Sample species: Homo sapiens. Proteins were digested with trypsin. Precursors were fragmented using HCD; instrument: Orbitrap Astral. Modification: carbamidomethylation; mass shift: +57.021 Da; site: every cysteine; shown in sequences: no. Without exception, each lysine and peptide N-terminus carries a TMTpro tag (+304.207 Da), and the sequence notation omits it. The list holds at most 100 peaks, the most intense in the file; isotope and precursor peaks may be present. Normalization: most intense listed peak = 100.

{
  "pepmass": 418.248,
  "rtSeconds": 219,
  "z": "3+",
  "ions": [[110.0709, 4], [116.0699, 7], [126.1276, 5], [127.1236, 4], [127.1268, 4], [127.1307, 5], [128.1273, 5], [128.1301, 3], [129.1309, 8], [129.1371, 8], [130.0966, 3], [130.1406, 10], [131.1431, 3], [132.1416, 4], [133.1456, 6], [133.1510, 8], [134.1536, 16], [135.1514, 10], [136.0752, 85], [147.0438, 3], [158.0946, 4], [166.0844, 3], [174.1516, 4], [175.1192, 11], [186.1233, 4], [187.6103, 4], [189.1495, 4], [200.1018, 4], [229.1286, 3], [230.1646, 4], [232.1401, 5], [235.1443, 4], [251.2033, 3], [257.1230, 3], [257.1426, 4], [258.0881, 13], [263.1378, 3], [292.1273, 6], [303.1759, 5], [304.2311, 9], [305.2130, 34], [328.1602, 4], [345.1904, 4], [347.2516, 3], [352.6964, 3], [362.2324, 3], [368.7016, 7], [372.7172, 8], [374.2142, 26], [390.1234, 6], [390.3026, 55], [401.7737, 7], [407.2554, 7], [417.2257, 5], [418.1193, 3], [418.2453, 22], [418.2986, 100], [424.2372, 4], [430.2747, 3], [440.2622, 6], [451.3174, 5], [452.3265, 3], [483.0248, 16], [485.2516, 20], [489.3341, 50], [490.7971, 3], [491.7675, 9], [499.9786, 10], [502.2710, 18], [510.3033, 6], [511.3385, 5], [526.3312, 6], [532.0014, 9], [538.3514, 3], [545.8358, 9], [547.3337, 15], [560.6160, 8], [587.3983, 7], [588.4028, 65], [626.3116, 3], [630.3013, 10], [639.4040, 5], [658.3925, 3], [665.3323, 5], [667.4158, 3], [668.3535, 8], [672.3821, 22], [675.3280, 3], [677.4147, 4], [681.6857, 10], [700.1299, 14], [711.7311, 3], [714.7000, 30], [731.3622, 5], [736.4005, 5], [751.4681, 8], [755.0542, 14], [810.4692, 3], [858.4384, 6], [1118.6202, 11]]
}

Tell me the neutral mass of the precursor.
The calculation (m/z − 1.00728) × 3 returns 1251.722 Da.

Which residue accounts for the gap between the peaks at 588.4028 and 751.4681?
The gap comes to 163.0653. The residue that fits is tyrosine (Y), residue mass 163.0633.

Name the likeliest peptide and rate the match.
LAVYQAGAR, probability 99%

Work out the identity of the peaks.
126.13 = reporter ion; 127.12 = reporter ion; 127.13 = reporter ion; 127.13 = reporter ion; 128.13 = reporter ion; 128.13 = reporter ion; 129.13 = reporter ion; 129.14 = reporter ion; 130.14 = reporter ion; 131.14 = reporter ion; 132.14 = reporter ion; 133.15 = reporter ion; 133.15 = reporter ion; 134.15 = reporter ion; 135.15 = reporter ion; 136.08 = imm. Y; 158.09 = y1-NH3; 175.12 = y1; 187.61 = y4++; 200.10 = int. QA; 229.13 = y2-NH3; 235.14 = int. VY-CO; 257.12 = int. QAG; 263.14 = int. VY; 292.13 = int. YQ; 303.18 = y3; 305.21 = intact tag; 328.16 = int. QAGA; 374.21 = y4; 390.30 = a1; 418.25 = precursor+++; 485.25 = y5-NH3; 489.33 = b2; 502.27 = y5; 588.40 = b3; 665.33 = y6; 751.47 = b4

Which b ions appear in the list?
b2, b3 and b4.